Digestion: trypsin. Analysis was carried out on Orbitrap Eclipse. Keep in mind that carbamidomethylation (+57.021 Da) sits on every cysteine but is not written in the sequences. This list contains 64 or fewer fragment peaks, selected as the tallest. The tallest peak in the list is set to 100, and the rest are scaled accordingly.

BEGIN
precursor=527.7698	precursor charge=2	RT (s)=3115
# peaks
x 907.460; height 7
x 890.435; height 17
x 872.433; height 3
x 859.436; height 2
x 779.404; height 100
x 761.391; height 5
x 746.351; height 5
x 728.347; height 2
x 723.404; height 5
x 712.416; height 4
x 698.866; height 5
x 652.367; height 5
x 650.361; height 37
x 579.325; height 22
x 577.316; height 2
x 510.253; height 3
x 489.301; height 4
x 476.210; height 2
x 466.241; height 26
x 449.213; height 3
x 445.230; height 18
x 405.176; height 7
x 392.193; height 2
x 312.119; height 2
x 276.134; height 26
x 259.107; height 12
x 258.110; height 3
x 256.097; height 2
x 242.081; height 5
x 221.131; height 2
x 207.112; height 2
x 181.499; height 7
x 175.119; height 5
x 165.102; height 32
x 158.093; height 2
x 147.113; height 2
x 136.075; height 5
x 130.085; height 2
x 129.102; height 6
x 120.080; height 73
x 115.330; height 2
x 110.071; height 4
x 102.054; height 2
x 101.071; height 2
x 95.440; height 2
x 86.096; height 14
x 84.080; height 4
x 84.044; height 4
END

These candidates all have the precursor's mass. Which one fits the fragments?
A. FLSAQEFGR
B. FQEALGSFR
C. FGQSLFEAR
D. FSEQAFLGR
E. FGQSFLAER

Answer: B
How many b and y ions match? 2 for A, 9 for B, 2 for C, 2 for D and 2 for E.

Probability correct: 99%
Assigned peaks: [(84.044, "imm(E-H2O)"), (86.096, "imm(L/I)"), (101.071, "imm(Q)"), (102.054, "imm(E)"), (120.080, "imm(F)"), (158.093, "y1-NH3"), (175.119, "y1"), (258.110, "QE internal"), (259.107, "b2-NH3"), (276.134, "b2"), (392.193, "y3-NH3"), (405.176, "b3"), (445.230, "y8-H2O^2"), (449.213, "y4-NH3"), (466.241, "y4"), (476.210, "b4"), (579.325, "y5"), (650.361, "y6"), (761.391, "y7-H2O"), (779.404, "y7"), (890.435, "y8-NH3"), (907.460, "y8")]
Another precursor seems to contribute: NFRPSGSLAYLQTK/3 at m/z 527.95, with y1 147.113, y4 489.301, y5 652.367, y6 723.404, b8 859.436